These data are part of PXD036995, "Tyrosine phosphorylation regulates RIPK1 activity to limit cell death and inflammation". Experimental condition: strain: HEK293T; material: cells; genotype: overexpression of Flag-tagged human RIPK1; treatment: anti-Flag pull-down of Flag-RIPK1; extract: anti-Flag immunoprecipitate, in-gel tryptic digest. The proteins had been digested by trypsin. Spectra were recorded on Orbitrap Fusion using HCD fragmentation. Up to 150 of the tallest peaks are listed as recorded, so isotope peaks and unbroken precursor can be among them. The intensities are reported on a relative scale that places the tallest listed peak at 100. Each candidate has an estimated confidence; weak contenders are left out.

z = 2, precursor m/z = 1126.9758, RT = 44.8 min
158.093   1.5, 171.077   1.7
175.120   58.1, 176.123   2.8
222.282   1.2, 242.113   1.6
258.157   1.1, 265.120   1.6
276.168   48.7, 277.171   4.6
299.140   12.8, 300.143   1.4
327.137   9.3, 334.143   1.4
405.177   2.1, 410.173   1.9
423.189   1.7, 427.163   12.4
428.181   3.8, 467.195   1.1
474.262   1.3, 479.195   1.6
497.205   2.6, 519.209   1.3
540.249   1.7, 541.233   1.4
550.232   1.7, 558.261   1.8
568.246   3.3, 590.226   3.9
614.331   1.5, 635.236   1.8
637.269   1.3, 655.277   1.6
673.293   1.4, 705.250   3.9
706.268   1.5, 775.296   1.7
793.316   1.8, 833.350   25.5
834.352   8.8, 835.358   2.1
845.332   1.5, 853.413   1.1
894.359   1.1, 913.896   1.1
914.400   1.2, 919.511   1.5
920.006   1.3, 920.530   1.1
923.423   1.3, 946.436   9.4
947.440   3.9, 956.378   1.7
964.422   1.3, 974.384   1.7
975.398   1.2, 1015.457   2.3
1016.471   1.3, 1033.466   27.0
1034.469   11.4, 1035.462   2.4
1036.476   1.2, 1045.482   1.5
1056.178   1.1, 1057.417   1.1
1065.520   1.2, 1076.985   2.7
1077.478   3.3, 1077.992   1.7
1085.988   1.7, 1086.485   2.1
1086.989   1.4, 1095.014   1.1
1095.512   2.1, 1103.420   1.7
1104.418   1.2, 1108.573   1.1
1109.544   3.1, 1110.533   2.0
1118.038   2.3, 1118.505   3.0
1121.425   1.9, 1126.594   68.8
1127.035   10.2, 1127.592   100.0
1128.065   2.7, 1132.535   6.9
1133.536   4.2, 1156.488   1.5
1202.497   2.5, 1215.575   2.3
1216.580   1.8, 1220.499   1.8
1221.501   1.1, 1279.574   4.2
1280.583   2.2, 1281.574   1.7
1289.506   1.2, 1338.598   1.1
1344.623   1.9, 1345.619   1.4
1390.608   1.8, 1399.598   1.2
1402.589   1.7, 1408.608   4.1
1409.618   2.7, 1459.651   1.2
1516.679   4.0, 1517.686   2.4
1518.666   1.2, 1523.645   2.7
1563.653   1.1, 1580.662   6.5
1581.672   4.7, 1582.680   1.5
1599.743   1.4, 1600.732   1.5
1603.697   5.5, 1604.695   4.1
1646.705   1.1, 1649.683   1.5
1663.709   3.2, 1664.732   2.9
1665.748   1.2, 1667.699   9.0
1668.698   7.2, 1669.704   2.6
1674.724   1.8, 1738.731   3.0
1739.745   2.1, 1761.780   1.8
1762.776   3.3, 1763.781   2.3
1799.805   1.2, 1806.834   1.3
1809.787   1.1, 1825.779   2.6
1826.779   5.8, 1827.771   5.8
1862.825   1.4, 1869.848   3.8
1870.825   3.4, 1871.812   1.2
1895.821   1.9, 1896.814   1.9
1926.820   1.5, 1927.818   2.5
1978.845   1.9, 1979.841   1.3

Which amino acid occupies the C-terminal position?
That is arginine (R).

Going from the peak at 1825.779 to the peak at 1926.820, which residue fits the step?
The gap comes to 101.041. The residue that fits is threonine (T), residue mass 101.048.

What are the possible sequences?
YYTSASGDEM(ox)VSLKDYC(triox)TR
Conf.: fairly confident, 90%
Alternative assignments: none in contention

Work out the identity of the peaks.
y(1) = 175.120, y(2) = 276.168, y(3) = 427.163, y(4) = 590.226, y(5) = 705.250, y(6) = 833.350, y(7) = 946.436, y(8) = 1033.466, y(9) = 1132.535, y(10) = 1279.574, y(11) = 1408.608, y(12) = 1523.645, y(13) = 1580.662, y(14) = 1667.699, y(15) = 1738.731, y(16) = 1825.779, y(17) = 1926.820, b(2) = 327.137, b(3) = 428.181, b(6) = 673.293, b(8) = 845.332, b(9) = 974.384, b(10) = 1121.425, b(11) = 1220.499, b(15) = 1663.709, b(16) = 1826.779, b(16)(2+) = 913.896, y(1)-NH3 = 158.093, y(2)-H2O = 258.157, y(8)-H2O = 1015.457, y(9)-NH3(2+) = 558.261, y(10)-CH4SO = 1215.575, y(11)-CH4SO = 1344.623, y(11)-H2O = 1390.608, y(12)-CH4SO = 1459.651, y(13)-NH3 = 1563.653, y(14)-CH4SO = 1603.697, y(14)-H2O = 1649.683, y(17)-CH4SO = 1862.825, b(3)-H2O = 410.173, b(4)-H2O = 497.205, b(5)-H2O = 568.246, b(6)-H2O = 655.277, b(9)-H2O = 956.378, b(10)-CH4SO = 1057.417, b(10)-H2O = 1103.420, b(11)-CH4SO = 1156.488, b(12)-H2O = 1289.506, b(13)-H2O = 1402.589, b(15)-NH3 = 1646.705, a(2) = 299.140, internal-YT = 265.120, internal-M(ox)VS = 334.143, internal-YTSA = 423.189, y(1) iso1 = 176.123, y(2) iso1 = 277.171, a(2) iso1 = 300.143, y(6) iso1 = 834.352, y(6) iso2 = 835.358, b(16)(2+) iso1 = 914.400, y(7) iso1 = 947.440, y(8) iso1 = 1034.469, b(10)-H2O iso1 = 1104.418, y(9) iso1 = 1133.536, y(10)-CH4SO iso1 = 1216.580, b(11) iso1 = 1221.501, y(10) iso1 = 1280.583, y(11)-CH4SO iso1 = 1345.619, y(11) iso1 = 1409.618, y(13) iso1 = 1581.672, y(13) iso2 = 1582.680, y(14)-CH4SO iso1 = 1604.695, y(14) iso1 = 1668.698, y(14) iso2 = 1669.704, y(15) iso1 = 1739.745, b(16) iso1 = 1827.771, y(17) iso1 = 1927.818